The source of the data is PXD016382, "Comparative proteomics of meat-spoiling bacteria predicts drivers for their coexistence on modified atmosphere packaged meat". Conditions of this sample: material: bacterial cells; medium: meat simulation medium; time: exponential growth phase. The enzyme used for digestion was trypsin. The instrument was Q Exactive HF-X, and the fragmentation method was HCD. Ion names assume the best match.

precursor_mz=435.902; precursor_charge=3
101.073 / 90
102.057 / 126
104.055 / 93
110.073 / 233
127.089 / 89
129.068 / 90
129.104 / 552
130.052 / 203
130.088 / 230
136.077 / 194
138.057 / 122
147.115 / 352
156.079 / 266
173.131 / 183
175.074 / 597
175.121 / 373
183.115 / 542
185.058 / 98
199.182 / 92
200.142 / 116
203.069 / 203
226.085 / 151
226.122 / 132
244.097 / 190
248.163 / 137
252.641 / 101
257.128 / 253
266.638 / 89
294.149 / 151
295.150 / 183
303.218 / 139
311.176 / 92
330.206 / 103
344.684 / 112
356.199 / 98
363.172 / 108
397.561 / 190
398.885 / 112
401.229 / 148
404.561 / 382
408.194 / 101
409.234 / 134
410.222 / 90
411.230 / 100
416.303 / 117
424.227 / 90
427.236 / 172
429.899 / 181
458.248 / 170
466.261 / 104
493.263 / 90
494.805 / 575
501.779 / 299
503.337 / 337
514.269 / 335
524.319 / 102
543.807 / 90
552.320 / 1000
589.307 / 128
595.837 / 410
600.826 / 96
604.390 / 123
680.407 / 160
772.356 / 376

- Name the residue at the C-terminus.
  Arginine [R].

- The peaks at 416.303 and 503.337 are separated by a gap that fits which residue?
  The residue matching the gap of 87.034 is serine (S), residue mass 87.032.

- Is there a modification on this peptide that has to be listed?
  No, nothing to report.

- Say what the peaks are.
  175.074 = a2 | 175.121 = y1 | 185.058 = b2-H2O | 200.142 = y3-NH3^2+ | 203.069 = b2 | 303.218 = y2 | 330.206 = y8^3+ | 397.561 = y10^3+ | 416.303 = y3 | 429.899 = precursor-H2O^3+ | 494.805 = y8^2+ | 503.337 = y4 | 543.807 = y9-NH3^2+ | 552.320 = y9^2+ | 595.837 = y10^2+ | 604.390 = y5

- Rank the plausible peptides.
  DSDDRLTSLKR
Probability correct: 0.99
Next best: -